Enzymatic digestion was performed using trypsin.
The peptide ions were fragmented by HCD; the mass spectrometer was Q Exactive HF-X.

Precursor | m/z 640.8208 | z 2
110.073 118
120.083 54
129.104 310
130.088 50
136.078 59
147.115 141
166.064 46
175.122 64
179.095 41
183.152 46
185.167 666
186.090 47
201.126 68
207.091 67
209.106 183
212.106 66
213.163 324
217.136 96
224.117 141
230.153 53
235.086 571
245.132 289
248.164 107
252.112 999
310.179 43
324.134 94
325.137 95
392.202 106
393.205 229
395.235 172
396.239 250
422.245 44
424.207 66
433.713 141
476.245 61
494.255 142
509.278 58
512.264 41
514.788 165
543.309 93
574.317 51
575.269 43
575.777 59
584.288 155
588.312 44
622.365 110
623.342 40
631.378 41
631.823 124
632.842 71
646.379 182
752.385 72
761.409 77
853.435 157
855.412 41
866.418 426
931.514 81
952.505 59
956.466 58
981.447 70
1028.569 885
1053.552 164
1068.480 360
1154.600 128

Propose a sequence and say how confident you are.
1) VLSDPEMSGAFK | very strong

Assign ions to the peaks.
y1: 147.115
y4: 422.245
y5: 509.278
y8: 866.418
y8++: 433.713
y9: 981.447
y10: 1068.480
b2: 213.163
y1-H2O: 129.104
y1-NH3: 130.088
a2: 185.167
Imm-F: 120.083

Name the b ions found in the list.
b2.